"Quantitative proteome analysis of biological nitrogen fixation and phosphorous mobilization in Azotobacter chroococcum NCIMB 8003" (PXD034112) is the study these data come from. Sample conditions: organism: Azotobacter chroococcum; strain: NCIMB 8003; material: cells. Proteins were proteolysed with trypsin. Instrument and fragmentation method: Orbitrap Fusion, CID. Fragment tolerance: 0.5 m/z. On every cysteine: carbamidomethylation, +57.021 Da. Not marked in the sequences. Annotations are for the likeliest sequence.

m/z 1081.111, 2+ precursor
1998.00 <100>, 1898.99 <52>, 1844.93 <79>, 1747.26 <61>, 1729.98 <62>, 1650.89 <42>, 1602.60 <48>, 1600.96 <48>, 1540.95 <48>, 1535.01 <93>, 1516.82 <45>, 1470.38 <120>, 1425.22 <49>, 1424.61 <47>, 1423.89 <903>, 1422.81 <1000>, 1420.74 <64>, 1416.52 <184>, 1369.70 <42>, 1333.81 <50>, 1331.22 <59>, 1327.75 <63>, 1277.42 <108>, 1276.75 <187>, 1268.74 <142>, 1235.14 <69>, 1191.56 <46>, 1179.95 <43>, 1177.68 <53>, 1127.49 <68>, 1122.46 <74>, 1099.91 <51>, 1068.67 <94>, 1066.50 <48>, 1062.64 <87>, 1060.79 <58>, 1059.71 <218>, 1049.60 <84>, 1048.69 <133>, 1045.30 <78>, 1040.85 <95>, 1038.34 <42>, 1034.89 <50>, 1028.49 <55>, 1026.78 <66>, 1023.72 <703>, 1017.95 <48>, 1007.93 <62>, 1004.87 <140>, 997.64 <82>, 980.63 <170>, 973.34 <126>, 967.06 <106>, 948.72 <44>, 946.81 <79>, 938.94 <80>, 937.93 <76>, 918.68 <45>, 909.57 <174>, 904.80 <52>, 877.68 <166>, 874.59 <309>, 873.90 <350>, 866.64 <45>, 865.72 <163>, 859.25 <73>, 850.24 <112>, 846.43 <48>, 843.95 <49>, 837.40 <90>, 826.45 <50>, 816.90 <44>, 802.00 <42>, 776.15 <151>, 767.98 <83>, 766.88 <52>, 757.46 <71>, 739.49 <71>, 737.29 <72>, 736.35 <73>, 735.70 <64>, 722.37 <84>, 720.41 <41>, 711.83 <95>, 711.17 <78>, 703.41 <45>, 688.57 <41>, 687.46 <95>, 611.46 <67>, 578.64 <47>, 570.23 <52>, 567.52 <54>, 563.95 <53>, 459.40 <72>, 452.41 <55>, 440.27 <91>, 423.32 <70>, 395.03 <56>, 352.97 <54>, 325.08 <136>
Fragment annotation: 687.46 y6 | 1268.74 y12 | 1422.81 y14 +PG | 711.83 y14++ | 776.15 y15++ +Q | 873.90 y17++ +PV | 1023.72 y20++ +GIE | 611.46 b6 | 739.49 b7 +Q | 980.63 b10 +PGS | 1844.93 b18 | 1729.98 y17-NH3 | 722.37 b7-NH3 | 1062.64 b11-NH3 | 1898.99 b19-NH3 | 1998.00 b20-NH3 | 688.57 y6 isotope | 1423.89 y14 isotope
Best candidate: DGIEPVQPGSVGPLKQIEAVK (prob. 0.99)
Molecular formula: C96H161N25O31; Calculated monoisotopic mass: 2160.1790 Da; Explained intensity: 40%; Backbone bonds with an ion: 8 of 20; Precursor neutral mass: 2160.207 Da; Order not shown by the fragments: G2-E4, P5-V6, P8-G9, V11-K15, Q16-E18, A19-K21